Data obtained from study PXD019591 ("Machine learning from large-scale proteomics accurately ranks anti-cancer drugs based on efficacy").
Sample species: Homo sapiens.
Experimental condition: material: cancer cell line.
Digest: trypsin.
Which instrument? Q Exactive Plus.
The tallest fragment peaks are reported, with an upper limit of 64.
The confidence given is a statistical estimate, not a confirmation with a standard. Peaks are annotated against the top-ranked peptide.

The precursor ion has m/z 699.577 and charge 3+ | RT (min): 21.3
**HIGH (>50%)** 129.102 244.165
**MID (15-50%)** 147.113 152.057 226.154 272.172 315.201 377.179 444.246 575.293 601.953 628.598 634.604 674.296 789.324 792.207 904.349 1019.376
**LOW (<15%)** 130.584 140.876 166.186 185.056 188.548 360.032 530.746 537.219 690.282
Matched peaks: 129.102 is b2^2, 147.113 is y1, 226.154 is y2-H2O, 244.165 is y2, 315.201 is y3, 444.246 is y4, 674.296 is y6, 789.324 is y7, 904.349 is y8, 1019.376 is y9
Shortlist:
1) KKQDS[Phospho]S[Phospho]DEDDDDDEAPK (secure)
Modified residues: phosphorylation on S5 and phosphorylation on S6
Monoisotopic mass: 2095.7144 Da
Explained intensity: 55%
Bonds covered: 9 of 16
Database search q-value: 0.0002
Observed mass: 2095.709 Da
Order not shown by the fragments: Q3-E8